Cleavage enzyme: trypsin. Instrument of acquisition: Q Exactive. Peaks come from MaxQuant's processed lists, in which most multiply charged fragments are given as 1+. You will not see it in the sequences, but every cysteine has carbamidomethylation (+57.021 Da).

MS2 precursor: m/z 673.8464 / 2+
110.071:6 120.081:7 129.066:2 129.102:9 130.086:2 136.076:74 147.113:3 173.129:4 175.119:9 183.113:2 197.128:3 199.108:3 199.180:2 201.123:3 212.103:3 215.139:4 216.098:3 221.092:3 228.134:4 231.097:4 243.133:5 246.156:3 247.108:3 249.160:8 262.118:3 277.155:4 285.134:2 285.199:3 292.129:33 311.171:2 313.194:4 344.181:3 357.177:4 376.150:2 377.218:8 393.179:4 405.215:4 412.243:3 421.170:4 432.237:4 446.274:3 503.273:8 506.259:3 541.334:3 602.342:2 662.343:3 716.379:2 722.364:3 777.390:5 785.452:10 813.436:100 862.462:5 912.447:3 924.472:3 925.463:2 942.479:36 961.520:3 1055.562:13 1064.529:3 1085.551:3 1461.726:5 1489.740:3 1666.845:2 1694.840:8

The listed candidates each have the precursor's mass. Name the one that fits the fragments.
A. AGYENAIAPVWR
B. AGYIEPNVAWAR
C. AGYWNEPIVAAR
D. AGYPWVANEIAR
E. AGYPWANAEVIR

AGYIEPNVAWAR, labeled B.

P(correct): 99%
Marked peaks: 129.066 [b2] | 136.076 [imm. Y] | 175.119 [y1] | 212.103 [internal PN] | 215.139 [internal IE-CO] | 221.092 [internal GY] | 243.133 [internal IE] | 246.156 [y2] | 249.160 [internal YI-CO] | 277.155 [internal YI] | 292.129 [b3] | 311.171 [internal PNV] | 377.218 [a4] | 405.215 [b4] | 432.237 [y3] | 503.273 [y4] | 602.342 [y5] | 716.379 [y6] | 813.436 [y7] | 924.472 [y8-H2O] | 942.479 [y8] | 1055.562 [y9]